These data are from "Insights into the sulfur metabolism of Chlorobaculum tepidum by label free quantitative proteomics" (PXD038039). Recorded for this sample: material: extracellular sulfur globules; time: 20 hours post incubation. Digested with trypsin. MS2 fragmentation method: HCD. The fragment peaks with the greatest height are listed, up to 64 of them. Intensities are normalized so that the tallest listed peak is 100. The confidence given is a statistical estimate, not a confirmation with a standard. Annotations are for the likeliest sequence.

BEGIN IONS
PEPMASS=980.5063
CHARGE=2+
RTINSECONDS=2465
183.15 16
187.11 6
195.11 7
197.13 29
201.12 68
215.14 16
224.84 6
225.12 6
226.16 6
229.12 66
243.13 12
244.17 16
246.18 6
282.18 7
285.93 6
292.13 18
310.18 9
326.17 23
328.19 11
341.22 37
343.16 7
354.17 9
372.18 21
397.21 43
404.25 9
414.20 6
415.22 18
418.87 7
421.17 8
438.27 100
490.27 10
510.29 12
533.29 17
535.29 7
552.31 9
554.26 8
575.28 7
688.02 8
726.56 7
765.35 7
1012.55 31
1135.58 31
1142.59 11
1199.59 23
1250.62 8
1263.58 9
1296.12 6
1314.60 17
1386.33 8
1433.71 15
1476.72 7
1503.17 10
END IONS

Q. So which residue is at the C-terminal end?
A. Lysine (K).

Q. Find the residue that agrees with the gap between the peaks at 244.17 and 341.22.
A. They sit 97.05 apart, and that matches proline (P) (residue mass 97.05).

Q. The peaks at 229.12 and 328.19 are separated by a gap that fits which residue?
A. The difference is 99.07, which corresponds to valine (V), residue mass 99.07.

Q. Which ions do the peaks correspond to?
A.
438.27 → y4
201.12 → a2
229.12 → b2
397.21 → b4-H2O
341.22 → y3
1012.55 → y9
197.13 → int(PV)
326.17 → int(EPV)
415.22 → b4
292.13 → int(YQ)
244.17 → y2
510.29 → b5-H2O
328.19 → b3
552.31 → y5
310.18 → b3-H2O
421.17 → int(YQE)
575.28 → int(PVTYN)
535.29 → y5-NH3
195.11 → int(PP)
187.11 → int(VS)
226.16 → y2-H2O

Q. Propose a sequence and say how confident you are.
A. DIVSIYQEPVTYNPPPK [0.99]

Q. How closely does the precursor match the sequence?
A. theoretical_mz=980.5067; error=-0.5 ppm.

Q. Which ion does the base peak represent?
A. At m/z 438.27 the ion is y4, which denotes the last 4 residues (PPPK), charge 1+.

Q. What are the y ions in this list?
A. y2, y3, y4, y5 and y9.